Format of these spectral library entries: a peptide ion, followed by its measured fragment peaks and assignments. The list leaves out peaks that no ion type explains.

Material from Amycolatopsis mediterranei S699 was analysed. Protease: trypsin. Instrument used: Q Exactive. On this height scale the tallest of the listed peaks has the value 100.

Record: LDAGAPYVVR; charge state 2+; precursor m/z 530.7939
m/z=86.097; h=100; label=imm L/I
m/z=136.075; h=11; label=imm Y
m/z=175.119; h=38; label=y1
m/z=201.123; h=29; label=a2
m/z=229.118; h=40; label=b2
m/z=315.130; h=10; label=int. DAGA
m/z=317.189; h=10; label=y5(2+)
m/z=633.371; h=97; label=y5
m/z=704.403; h=7; label=y6
m/z=761.428; h=29; label=y7
m/z=832.467; h=54; label=y8
m/z=947.491; h=25; label=y9
Confidence in the match: 0.99

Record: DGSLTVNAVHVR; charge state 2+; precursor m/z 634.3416
m/z=175.118; h=46; label=y1
m/z=242.079; h=23; label=b3-18
m/z=260.087; h=100; label=b3
m/z=274.186; h=18; label=y2
m/z=355.157; h=19; label=b4-18
m/z=411.245; h=22; label=y3
m/z=695.388; h=71; label=y6
m/z=794.461; h=24; label=y7
m/z=895.505; h=52; label=y8
Confidence in the match: 0.99

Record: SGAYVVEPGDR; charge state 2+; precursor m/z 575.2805
m/z=84.045; h=4; label=imm E-18
m/z=117.067; h=3; label=a2
m/z=136.076; h=75; label=imm Y
m/z=145.061; h=24; label=b2
m/z=158.091; h=2; label=y1-17
m/z=175.119; h=27; label=y1
m/z=207.113; h=9; label=int. AY-28
m/z=216.098; h=45; label=b3
m/z=235.107; h=7; label=int. AY
m/z=235.143; h=16; label=int. YV-28
m/z=263.139; h=8; label=int. YV
m/z=292.128; h=2; label=int. GAY
m/z=334.178; h=3; label=int. AYV
m/z=351.165; h=21; label=a4
m/z=361.150; h=3; label=b4-18
m/z=379.160; h=22; label=b4
m/z=427.192; h=12; label=y4-17
m/z=444.219; h=75; label=y4
m/z=450.233; h=8; label=a5
m/z=460.219; h=3; label=b5-18
m/z=478.230; h=13; label=b5
m/z=555.251; h=6; label=y5-18
m/z=573.260; h=33; label=y5
m/z=672.330; h=100; label=y6
m/z=771.398; h=58; label=y7
m/z=934.468; h=17; label=y8
Confidence in the match: 0.99